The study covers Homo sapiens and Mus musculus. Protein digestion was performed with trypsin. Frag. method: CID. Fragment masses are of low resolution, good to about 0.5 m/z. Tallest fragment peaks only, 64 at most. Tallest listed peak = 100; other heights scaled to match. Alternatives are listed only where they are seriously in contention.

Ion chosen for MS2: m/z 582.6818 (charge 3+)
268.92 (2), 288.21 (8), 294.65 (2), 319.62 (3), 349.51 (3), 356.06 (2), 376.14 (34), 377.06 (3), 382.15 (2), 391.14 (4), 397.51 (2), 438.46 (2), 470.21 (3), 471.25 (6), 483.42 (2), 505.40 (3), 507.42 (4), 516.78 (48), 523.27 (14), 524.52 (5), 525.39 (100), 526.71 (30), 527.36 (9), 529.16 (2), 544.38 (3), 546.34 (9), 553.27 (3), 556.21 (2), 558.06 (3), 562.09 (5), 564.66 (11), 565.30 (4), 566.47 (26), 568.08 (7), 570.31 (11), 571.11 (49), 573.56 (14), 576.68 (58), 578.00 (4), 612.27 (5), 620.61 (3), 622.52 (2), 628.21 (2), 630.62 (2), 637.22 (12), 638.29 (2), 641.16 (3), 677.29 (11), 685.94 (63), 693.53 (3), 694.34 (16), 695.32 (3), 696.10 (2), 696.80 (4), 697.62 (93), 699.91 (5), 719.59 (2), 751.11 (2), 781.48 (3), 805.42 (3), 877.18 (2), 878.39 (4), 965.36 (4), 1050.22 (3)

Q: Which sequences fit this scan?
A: [+229.1629]-QLILPGNSGNFK[+229.1629] 0.99

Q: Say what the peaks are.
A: 376.14 (y1) | 377.06 (y1 13C) | 471.25 (b2) | 523.27 (y2) | 525.39 (y8++) | 526.71 (b8++) | 546.34 (b9-H2O++) | 566.47 (b3-H2O) | 576.68 (parent-H2O+++) | 612.27 (b10++) | 637.22 (y3) | 677.29 (y4-NH3 or b11-H2O++) | 685.94 (b11++) | 694.34 (y4) | 695.32 (y4 13C) | 697.62 (b4) | 781.48 (y5)

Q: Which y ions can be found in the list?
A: y1, y2, y3, y4, y5 and y8.